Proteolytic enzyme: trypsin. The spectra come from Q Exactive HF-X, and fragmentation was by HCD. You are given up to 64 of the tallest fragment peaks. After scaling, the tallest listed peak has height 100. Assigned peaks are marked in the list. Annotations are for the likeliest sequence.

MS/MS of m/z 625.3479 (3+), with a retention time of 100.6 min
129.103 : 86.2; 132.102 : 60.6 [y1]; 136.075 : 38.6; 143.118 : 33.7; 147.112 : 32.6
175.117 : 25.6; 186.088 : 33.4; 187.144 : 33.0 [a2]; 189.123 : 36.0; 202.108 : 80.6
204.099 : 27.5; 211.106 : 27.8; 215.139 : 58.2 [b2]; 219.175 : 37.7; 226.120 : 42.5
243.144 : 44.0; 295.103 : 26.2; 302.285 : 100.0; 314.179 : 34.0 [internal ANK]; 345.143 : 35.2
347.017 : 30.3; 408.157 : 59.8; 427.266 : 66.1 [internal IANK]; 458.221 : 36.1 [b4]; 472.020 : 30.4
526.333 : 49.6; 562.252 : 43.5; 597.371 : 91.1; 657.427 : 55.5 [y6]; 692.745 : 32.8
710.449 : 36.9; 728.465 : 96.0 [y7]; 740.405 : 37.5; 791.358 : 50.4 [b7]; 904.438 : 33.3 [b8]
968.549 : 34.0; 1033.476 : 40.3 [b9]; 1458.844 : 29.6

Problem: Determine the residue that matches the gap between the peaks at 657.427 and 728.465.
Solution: The difference is 71.038, which corresponds to alanine (A), residue mass 71.037.

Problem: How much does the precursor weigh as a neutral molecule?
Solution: 1873.022 Da, found by subtracting 1.00728 from the m/z and multiplying the difference by 3.

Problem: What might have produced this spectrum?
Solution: LTQDFDALEIANKIGII - secure, 99%

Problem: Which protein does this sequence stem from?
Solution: Large ribosomal subunit protein uL23 N-terminal domain-containing protein (Esi_0184_0026, D7FP15), residues 128 to 144.

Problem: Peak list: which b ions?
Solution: b2, b4, b7, b8 and b9.